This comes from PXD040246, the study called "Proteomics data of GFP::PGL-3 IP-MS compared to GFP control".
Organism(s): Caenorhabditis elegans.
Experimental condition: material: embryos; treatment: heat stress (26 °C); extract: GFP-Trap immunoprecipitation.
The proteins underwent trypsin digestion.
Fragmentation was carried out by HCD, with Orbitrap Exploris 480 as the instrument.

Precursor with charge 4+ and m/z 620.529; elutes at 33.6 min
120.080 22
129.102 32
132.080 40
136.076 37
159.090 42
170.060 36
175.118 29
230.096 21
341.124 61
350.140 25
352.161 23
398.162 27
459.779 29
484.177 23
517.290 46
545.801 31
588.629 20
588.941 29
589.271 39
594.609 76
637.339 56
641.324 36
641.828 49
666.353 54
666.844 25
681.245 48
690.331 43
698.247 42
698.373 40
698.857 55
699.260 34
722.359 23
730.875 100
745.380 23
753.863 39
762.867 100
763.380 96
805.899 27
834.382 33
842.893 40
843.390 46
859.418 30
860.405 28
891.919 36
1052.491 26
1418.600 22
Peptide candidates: {"WC(+57.02)HVDPC(+57.02)ENTM(+15.99)DRPLLYTR": "90%"}
Matched intensity: 42%
Bond coverage: 8 of 18
Protein: Peptide-N(4)-(N-acetyl-beta-glucosaminyl)asparagine amidase (png-1, Q9TW67)
Residues: 291-309
Species: Caenorhabditis elegans
Measured neutral mass: 2478.087 Da
Peak assignments:
120.080 22 n/a
129.102 32 n/a
132.080 40 n/a
136.076 37 Y immonium
159.090 42 W immonium
170.060 36 n/a
175.118 29 y1+
230.096 21 n/a
341.124 61 n/a
350.140 25 n/a
352.161 23 internal HVD
398.162 27 b6++
459.779 29 y7++
484.177 23 b3+
517.290 46 y8++
545.801 31 n/a
588.629 20 n/a
588.941 29 n/a
589.271 39 n/a
594.609 76 y14+++
637.339 56 n/a
641.324 36 y10++
641.828 49 y10++ isotope
666.353 54 n/a
666.844 25 n/a
681.245 48 n/a
690.331 43 n/a
698.247 42 n/a
698.373 40 n/a
698.857 55 n/a
699.260 34 n/a
722.359 23 n/a
730.875 100 y12-CH4SO++
745.380 23 n/a
753.863 39 y12-H2O++
762.867 100 y12++
763.380 96 n/a
805.899 27 n/a
834.382 33 y13-NH3++
842.893 40 y13++
843.390 46 y13++ isotope
859.418 30 n/a
860.405 28 n/a
891.919 36 n/a
1052.491 26 n/a
1418.600 22 n/a